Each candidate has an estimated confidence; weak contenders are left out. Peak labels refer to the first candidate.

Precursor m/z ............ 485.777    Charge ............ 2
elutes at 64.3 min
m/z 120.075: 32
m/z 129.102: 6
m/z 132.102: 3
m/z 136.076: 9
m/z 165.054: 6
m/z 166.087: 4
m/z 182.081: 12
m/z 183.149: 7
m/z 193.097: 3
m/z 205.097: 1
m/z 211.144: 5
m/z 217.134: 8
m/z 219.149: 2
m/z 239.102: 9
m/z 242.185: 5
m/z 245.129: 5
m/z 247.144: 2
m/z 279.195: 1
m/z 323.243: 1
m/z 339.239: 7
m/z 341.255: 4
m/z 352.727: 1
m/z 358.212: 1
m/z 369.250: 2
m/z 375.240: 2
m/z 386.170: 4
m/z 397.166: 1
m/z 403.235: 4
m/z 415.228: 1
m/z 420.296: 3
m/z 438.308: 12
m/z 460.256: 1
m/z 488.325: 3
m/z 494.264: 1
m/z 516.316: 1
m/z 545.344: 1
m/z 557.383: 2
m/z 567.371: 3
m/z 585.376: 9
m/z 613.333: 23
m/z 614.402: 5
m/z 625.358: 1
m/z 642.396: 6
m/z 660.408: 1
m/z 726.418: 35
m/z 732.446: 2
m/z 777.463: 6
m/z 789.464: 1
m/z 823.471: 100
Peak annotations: 182.081 -> y(1) +Y; 239.102 -> y(2) +G; 386.170 -> y(3) +F; 613.333 -> y(5) +KV; 726.418 -> y(6) +L; 823.471 -> y(7) +P; 245.129 -> b(2) +FP; 358.212 -> b(3) +L; 585.376 -> b(5) +KV; 732.446 -> b(6) +F; 789.464 -> b(7) +G; 567.371 -> b(5)-18; 217.134 -> a(2); 557.383 -> a(5); 183.149 -> PL-28 internal; 205.097 -> FG internal; 211.144 -> PL internal; 219.149 -> VF-28 internal; 242.185 -> LK internal; 247.144 -> VF internal; 339.239 -> PLK internal; 341.255 -> LKV internal; 375.240 -> KVF internal; 438.308 -> PLKV internal; 488.325 -> LKVF internal; 642.396 -> PLKVFG internal; 136.076 -> immonium Y
Peptide call: FPLKVFGY [0.99]
PTMs: none; Calculated mass: 969.5324 Da; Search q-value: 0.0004; Protein match: Transmembrane protein 35B (TMEM35B, Q8NCS4); Location: 47-54; Protein's organism: Homo sapiens

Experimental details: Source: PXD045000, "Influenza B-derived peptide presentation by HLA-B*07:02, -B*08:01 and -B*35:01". The origin of the sample is Homo sapiens. Conditions of this sample: strain: C1R.B*35:01; material: B-lymphoblastoid cells; genotype: transfected with HLA-B*35:01; treatment: uninfected; extract: HLA class I peptides immunopurified with W6/32 antibody; fraction: pool 4. Note that the peptides were measured with no protease digestion. MS used: Q Exactive.